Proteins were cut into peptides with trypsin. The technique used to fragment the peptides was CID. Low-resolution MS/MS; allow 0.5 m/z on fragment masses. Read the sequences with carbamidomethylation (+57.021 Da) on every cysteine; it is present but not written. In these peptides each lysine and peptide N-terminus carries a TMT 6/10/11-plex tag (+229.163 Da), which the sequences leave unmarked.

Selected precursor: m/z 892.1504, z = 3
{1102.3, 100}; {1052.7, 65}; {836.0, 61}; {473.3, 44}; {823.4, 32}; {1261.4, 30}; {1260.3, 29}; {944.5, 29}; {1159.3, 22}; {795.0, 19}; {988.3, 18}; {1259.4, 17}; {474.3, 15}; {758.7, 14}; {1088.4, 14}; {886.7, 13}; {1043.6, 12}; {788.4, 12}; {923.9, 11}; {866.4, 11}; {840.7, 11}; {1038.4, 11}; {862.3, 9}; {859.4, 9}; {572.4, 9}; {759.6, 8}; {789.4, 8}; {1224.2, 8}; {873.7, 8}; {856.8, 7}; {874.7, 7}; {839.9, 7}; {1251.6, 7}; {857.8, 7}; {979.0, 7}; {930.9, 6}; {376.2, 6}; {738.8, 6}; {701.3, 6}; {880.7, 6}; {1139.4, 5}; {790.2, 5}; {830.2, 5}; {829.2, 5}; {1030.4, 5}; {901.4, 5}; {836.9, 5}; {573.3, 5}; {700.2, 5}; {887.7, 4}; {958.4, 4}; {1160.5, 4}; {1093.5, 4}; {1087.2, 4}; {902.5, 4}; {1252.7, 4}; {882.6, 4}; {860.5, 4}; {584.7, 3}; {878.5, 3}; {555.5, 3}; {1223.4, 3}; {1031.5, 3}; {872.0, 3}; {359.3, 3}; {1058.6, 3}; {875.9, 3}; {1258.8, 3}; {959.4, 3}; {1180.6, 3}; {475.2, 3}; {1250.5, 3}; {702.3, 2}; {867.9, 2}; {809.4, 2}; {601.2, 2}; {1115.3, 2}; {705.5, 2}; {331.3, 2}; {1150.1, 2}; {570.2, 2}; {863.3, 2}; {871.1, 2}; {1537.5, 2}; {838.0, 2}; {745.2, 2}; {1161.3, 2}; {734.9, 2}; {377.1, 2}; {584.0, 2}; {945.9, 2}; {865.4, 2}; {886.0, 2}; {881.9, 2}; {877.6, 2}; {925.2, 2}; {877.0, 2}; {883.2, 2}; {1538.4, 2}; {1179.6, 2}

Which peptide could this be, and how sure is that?
EGGGAVEEEAKEEISEVPK
Confidence in the match: high

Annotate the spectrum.
376.2 = y1 | 473.3 = y2 | 572.4 = y3 | 701.3 = y4 | 788.4 = y5 | 795.0 = y10++ | 859.4 = y11++ | 923.9 = y12++ | 988.3 = y13++ | 601.2 = b5 | 958.4 = b8 | 758.7 = b11++ | 823.4 = b12++ | 944.5 = b14++ | 331.3 = a1 | 377.1 = y1 M+1 | 474.3 = y2 M+1 | 702.3 = y4 M+1 | 789.4 = y5 M+1 | 959.4 = b8 M+1